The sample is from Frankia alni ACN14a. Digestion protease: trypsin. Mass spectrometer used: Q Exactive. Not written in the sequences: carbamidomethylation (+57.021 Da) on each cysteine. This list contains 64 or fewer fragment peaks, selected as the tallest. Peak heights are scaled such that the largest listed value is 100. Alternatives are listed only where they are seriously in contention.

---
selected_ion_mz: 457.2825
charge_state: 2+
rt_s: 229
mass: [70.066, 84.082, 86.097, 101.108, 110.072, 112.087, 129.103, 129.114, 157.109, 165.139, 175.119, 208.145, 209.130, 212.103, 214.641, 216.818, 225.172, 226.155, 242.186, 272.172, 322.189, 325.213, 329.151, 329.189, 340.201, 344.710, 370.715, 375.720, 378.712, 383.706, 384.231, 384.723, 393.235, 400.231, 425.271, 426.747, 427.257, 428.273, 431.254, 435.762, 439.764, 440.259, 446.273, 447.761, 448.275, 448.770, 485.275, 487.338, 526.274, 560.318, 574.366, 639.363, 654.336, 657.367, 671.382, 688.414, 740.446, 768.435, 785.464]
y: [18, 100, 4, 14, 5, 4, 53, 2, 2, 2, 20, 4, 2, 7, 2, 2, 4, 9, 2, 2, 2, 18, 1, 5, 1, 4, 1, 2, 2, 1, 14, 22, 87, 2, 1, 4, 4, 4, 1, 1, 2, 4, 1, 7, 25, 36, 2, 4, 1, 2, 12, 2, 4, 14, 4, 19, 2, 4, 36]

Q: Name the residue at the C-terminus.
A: K = lysine.

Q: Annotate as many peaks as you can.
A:
487.338,y4
574.366,y5
688.414,y6
344.710,y6++
785.464,y7
393.235,y7++
226.155,b2
340.201,b3
384.231,b7++
129.103,y1-H2O
671.382,y6-NH3
768.435,y7-NH3
384.723,y7-NH3++
208.145,b2-H2O
209.130,b2-NH3
322.189,b3-H2O
375.720,b7-NH3++
101.108,a1
448.275,prec-H2O++
448.770,prec-NH3++
212.103,int. PN
639.363,int. PNSALR
70.066,imm P
84.082,imm K-NH3
86.097,imm L/I
112.087,imm R-NH3
129.114,imm R

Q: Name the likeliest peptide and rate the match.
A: KPNSALRK 99%

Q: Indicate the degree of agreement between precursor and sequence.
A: With a calculated m/z of 457.2825, the error comes to -0.1 ppm.

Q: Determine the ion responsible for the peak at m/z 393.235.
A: m/z 393.235 represents y7++, namely the last 7 residues (PNSALRK), charge 2+.

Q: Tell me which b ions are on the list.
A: b2, b3 and b7.

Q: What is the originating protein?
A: Small ribosomal subunit protein uS12 (rpsL, Q0RRS6), residues 44 to 51.